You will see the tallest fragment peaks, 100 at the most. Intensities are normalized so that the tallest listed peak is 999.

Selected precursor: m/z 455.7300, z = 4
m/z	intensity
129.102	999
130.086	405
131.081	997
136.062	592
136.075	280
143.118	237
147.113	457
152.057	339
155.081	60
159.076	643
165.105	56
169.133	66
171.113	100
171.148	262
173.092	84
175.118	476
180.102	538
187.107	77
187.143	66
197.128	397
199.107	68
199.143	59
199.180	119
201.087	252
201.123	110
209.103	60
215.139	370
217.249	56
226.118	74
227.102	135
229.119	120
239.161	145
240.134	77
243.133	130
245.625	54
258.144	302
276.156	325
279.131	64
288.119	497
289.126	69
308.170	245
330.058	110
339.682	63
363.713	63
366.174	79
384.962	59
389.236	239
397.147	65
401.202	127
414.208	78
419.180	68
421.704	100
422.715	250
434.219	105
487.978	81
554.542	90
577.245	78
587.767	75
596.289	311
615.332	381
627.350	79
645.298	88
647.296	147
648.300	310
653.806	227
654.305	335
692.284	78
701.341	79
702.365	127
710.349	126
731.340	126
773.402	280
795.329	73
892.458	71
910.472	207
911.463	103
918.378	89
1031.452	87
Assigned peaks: 147.113 y1, 276.156 y2, 389.236 y3, 615.332 y5, 308.170 y5^2, 702.365 y6, 773.402 y7, 596.289 y11^2, 653.806 y12^2, 710.349 y13^2, 159.076 b2, 288.119 b3, 401.202 b4, 129.102 y1-H2O, 130.086 y1-NH3, 258.144 y2-H2O, 892.458 y8-H2O, 701.341 y13-H2O^2, 131.081 a2, 173.092 AE-CO internal, 199.107 PE-CO internal, 201.087 AE internal, 201.123 ID-CO internal, 209.103 HA internal, 215.139 EL-CO internal, 227.102 PE internal, 229.119 ID internal, 243.133 EL internal, 397.147 DSGH internal, 419.180 SGHH internal, 654.305 y12^2 M+1
Leading candidate: SAELIDSGHHASPEIEK
Chance of being right: 90%
Competing matches: nothing close
Chemical formula: C77H122N22O29 | Precursor mass error: +8.8 ppm | Matched intensity: 56% | Bond coverage: 11 of 16 | Organism: Homo sapiens

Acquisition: The biological material was derived from Homo sapiens. Fragment ions were generated by HCD.